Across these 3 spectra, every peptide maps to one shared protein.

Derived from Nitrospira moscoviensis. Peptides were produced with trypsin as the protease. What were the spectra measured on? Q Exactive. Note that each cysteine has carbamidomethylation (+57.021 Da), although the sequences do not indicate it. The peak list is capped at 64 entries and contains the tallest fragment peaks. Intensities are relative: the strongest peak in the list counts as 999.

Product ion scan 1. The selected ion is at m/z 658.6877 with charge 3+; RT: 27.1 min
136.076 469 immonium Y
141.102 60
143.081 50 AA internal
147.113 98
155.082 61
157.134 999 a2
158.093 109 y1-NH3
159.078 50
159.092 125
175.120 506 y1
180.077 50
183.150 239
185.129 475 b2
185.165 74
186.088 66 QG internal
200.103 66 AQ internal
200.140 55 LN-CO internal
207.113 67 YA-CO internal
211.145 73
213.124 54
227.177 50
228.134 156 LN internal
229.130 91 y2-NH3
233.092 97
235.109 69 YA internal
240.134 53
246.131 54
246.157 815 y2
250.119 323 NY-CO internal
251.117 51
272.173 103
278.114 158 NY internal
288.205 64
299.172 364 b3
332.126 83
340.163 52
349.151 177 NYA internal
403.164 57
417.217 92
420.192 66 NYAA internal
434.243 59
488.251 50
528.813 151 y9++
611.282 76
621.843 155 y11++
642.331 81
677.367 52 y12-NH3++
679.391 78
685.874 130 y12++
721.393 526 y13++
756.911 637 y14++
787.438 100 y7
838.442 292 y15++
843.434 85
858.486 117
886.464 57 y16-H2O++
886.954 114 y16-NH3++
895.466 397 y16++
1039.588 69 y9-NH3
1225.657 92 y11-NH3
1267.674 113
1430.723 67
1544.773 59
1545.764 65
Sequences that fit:
1. ALNYAAQGELREALVEAR: 99%

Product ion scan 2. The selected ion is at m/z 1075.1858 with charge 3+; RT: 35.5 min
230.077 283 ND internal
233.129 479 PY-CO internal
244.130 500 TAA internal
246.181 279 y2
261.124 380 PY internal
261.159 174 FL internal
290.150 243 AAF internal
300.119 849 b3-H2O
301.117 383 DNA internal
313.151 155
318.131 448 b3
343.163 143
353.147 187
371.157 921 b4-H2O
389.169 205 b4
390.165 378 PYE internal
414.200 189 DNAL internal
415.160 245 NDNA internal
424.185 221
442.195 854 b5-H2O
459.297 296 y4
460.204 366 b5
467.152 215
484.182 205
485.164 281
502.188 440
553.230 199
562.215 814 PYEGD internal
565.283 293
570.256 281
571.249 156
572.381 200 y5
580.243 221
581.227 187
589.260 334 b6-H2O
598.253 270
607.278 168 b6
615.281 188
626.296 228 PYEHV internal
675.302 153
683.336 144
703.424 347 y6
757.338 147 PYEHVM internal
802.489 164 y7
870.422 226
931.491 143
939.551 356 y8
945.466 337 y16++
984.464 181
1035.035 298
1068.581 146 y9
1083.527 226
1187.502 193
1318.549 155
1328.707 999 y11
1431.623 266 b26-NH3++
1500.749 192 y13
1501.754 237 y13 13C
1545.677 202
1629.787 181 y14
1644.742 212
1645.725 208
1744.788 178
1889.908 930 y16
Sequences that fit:
1. SETAAFLSNDNALPYEGDPYEHVMINVVK: 99%

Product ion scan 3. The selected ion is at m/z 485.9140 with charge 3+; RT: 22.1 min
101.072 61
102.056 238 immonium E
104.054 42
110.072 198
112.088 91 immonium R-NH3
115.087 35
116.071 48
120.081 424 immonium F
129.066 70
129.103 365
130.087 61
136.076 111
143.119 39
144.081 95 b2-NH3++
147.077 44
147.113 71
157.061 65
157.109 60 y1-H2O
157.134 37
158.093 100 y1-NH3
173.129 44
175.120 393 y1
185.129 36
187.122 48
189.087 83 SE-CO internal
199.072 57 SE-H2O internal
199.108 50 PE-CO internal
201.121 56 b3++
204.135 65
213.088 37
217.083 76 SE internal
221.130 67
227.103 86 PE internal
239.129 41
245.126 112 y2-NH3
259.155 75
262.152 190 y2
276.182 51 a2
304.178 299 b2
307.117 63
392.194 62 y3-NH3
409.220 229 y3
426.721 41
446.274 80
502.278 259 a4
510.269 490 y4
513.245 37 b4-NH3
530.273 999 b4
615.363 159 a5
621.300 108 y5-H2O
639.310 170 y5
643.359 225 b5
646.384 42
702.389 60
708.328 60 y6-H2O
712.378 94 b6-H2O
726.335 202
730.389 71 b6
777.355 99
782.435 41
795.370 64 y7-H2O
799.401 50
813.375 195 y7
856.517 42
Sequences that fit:
1. RFPELSSETFSR: 99%

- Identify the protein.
  Uncharacterized protein (NITMOv2_3176, A0A0K2GF38).

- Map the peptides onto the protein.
  SETAAFLSNDNALPYEGDPYEHVMINVVK (103-131), ALNYAAQGELREALVEAR (132-149), RFPELSSETFSR (240-251).

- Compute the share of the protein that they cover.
  59 of the 481 residues, or 12%.